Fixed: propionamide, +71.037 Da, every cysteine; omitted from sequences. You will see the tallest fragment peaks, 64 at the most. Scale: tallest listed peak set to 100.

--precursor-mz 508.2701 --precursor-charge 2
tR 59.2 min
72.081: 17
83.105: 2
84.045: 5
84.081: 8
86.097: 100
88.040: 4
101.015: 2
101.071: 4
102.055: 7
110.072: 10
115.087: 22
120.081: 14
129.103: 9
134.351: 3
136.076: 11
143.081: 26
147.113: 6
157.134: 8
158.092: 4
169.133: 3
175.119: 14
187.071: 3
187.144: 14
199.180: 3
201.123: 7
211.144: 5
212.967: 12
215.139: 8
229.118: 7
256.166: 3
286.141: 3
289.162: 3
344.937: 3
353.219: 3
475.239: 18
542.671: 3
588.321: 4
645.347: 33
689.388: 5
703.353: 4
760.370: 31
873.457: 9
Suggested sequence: AALDGLWNR, probability 99%
Calculated mass: 1014.5247 Da; Share of listed intensity explained: 62%; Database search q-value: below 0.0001
Peaks accounted for: [(175.119, "y1+"), (289.162, "y2+"), (475.239, "y3+"), (588.321, "y4+"), (645.347, "y5+"), (760.370, "y6+"), (873.457, "y7+"), (143.081, "b2+"), (256.166, "b3+"), (158.092, "y1-NH3+"), (115.087, "a2+"), (201.123, "int LD-CO"), (229.118, "int LD"), (286.141, "int LDG"), (86.097, "Imm-L/I"), (88.040, "Imm-D")]

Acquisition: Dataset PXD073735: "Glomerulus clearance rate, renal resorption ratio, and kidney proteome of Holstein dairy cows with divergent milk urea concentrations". The sample was sourced from Bos taurus. Sample details: strain: German Holstein; material: kidney cortex and medulla; medium: total mixed ration, 15% crude protein. Digestion: trypsin. Recorded on Q Exactive HF.